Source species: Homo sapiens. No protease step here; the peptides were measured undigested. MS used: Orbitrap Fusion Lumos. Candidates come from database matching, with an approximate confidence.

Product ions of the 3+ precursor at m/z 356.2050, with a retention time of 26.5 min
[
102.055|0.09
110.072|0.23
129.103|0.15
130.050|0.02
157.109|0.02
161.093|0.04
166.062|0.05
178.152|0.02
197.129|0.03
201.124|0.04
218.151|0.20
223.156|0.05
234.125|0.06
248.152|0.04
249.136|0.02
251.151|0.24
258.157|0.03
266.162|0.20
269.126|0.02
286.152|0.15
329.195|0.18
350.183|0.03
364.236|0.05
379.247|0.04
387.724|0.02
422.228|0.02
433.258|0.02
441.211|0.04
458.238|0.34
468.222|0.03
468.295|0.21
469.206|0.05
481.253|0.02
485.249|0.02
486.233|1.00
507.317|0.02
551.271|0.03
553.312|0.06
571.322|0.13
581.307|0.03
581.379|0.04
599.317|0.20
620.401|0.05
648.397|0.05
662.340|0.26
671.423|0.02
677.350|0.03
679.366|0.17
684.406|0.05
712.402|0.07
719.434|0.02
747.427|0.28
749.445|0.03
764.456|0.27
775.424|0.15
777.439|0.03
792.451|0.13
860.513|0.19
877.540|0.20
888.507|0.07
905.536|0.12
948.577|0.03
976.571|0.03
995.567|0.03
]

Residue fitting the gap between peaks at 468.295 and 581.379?
Observed difference: 113.084. Matching residue: leucine or isoleucine (L/I). Residue mass: 113.084.

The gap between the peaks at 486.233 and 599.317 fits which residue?
Taking the difference yields 113.084, in agreement with leucine or isoleucine (L/I), residue mass 113.084.

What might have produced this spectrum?
- REAEILHKA | 99%

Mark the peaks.
102.055: immonium E
110.072: immonium H
201.124: y2-17
218.151: y2
258.157: a2
269.126: b2-17
286.152: b2
329.195: a3
364.236: ILH internal
379.247: LHK internal
458.238: a4
468.222: b4-18
468.295: y4
469.206: b4-17
486.233: b4
571.322: a5
581.307: b5-18
581.379: y5
599.317: b5
684.406: a6
712.402: b6